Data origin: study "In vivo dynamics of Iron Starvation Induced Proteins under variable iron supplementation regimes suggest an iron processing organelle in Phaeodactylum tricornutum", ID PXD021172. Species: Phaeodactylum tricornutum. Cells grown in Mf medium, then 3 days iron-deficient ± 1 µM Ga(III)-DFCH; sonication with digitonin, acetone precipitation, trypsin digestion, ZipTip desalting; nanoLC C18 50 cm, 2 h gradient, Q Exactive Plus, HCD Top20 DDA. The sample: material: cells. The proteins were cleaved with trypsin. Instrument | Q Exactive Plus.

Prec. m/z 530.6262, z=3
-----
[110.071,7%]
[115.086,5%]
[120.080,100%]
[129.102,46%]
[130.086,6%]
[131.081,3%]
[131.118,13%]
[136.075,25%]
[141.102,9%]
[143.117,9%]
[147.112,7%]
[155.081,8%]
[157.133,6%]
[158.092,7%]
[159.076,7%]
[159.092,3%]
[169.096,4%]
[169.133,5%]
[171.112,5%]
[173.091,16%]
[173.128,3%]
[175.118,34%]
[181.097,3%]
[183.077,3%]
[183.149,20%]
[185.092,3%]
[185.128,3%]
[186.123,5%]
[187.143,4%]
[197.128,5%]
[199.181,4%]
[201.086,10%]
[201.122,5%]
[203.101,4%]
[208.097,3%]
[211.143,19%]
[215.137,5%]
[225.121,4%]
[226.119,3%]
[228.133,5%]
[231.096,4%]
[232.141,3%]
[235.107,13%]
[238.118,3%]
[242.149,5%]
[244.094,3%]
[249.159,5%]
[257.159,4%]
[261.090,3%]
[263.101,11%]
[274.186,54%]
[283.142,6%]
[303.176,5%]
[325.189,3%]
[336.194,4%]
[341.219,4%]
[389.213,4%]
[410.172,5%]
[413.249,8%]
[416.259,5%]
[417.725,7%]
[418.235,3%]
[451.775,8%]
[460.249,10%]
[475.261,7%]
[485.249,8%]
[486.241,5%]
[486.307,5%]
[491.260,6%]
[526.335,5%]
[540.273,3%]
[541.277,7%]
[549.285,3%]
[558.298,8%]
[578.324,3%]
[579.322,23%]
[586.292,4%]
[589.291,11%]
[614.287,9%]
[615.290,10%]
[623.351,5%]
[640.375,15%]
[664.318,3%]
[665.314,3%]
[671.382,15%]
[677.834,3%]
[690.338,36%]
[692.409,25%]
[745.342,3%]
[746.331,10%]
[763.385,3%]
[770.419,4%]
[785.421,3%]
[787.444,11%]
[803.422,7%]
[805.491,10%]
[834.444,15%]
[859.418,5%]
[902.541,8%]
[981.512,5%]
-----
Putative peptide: [Carbamidomethyl]-KGVAINFLTEADVR [about even]; K[Carbamidomethyl]GVAINFLTEADVR [less likely]
Neutral mass: 1588.857 Da
Assigned peaks (first sequence):
175.118  y1
274.186  y2
389.213  y3
460.249  y4
589.291  y5
690.338  y6
803.422  y7
186.123  b1
413.249  b4
526.335  b5
640.375  b6
787.444  b7
158.092  y1-NH3
257.159  y2-NH3
226.119  b2-NH3
325.189  b3-NH3
623.351  b6-NH3
770.419  b7-NH3
228.133  int(GVA)
341.219  int(GVAI)
120.080  imm(F)